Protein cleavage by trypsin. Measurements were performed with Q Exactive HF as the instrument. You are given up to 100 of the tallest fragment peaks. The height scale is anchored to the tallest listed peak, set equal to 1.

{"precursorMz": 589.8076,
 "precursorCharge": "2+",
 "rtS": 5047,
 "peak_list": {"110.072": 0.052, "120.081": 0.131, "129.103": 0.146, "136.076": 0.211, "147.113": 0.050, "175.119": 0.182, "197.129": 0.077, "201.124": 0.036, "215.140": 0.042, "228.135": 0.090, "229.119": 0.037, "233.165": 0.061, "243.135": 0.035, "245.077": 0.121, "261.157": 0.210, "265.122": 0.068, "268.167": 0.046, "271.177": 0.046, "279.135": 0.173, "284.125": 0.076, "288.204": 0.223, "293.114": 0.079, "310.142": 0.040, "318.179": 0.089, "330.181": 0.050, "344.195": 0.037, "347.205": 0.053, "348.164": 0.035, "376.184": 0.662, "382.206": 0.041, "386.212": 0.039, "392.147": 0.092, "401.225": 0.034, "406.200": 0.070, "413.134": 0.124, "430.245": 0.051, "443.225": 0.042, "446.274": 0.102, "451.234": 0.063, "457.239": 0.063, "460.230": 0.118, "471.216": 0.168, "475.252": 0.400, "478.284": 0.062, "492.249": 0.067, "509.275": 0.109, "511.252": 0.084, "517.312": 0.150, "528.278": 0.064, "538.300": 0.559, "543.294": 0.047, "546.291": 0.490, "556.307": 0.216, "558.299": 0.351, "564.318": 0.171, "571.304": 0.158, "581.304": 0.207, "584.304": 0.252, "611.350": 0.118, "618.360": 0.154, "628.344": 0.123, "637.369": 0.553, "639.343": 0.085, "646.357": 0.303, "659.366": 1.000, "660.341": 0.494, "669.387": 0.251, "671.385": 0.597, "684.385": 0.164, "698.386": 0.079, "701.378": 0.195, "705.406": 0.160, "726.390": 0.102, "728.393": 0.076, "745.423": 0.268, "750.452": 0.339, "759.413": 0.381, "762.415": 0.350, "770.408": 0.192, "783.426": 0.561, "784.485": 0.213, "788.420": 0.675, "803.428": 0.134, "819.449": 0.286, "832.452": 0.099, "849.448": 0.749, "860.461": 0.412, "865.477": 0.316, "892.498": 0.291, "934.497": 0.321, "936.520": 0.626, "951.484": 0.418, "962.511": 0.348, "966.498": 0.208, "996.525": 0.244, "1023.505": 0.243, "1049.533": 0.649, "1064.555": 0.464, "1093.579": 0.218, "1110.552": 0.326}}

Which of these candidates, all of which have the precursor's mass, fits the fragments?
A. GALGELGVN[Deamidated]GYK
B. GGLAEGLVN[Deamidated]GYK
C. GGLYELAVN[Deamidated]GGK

C

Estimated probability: 99%
Identified fragments:
129.103 y1-H2O+
136.076 imm Y
147.113 y1+
228.135 b3+
261.157 y3+
376.184 y4+
406.200 internal-LYE
475.252 y5+
546.291 y6+
770.408 y8-H2O+
788.420 y8+
803.428 b8+
951.484 y9+